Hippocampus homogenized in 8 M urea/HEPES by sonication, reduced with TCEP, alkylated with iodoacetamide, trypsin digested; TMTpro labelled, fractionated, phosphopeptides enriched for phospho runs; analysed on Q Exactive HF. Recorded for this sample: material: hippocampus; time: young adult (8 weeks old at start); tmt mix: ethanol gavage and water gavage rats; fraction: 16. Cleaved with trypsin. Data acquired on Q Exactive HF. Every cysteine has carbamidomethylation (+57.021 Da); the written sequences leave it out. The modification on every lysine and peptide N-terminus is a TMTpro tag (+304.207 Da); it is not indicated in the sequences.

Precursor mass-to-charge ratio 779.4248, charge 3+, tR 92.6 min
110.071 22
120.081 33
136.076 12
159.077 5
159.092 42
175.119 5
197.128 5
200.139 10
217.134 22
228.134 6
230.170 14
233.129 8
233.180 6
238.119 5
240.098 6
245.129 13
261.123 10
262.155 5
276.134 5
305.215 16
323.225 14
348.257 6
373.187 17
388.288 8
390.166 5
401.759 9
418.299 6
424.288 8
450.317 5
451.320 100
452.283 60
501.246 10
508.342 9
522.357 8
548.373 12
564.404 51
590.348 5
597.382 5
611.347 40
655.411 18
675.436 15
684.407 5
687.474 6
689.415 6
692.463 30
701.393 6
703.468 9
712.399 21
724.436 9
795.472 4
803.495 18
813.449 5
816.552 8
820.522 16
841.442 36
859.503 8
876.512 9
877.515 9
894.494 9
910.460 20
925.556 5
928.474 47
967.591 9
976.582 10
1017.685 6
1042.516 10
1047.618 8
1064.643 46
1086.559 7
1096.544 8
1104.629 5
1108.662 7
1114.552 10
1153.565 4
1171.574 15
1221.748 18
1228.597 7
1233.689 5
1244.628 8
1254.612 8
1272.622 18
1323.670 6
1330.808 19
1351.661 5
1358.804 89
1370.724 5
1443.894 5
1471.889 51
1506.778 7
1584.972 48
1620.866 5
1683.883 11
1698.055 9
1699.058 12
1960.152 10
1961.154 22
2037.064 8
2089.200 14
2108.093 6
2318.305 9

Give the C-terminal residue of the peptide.
Lysine (K)

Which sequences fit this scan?
FPYESWGTPFQQLK
Certainty: 99%

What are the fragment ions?
* 451.320 = y1+
* 452.283 = b1+
* 564.404 = y2+
* 928.474 = b5+
* 1064.643 = y6+
* 159.092 = imm W
* 841.442 = b4+
* 120.081 = imm F
* 692.463 = y3+
* 217.134 = int(PF-CO)
* 712.399 = b3+
* 910.460 = b5-H2O+
* 1272.622 = b8+
* 803.495 = y4-NH3+
* 373.187 = int(PFQ)
* 820.522 = y4+
* 305.215 = intact tag
* 675.436 = y3-NH3+
* 1171.574 = b7+
* 245.129 = int(PF)
* 136.076 = imm Y
* 261.123 = int(PY)
* 501.246 = int(PFQQ)
* 1114.552 = b6+
* 967.591 = y5+
* 1096.544 = b6-H2O+
* 1047.618 = y6-NH3+
* 1244.628 = a8+
* 233.129 = int(PY-CO)
* 424.288 = a1+
* 1254.612 = b8-H2O+
* 1086.559 = a6+
* 276.134 = int(FQ)
* 390.166 = int(PYE)
* 684.407 = a3+
* 159.077 = int(GT)
* 813.449 = a4+
* 1351.661 = b9-H2O+
* 1153.565 = b7-H2O+

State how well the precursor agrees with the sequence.
The m/z should be 779.4239 in theory, so the error is +1.2 ppm.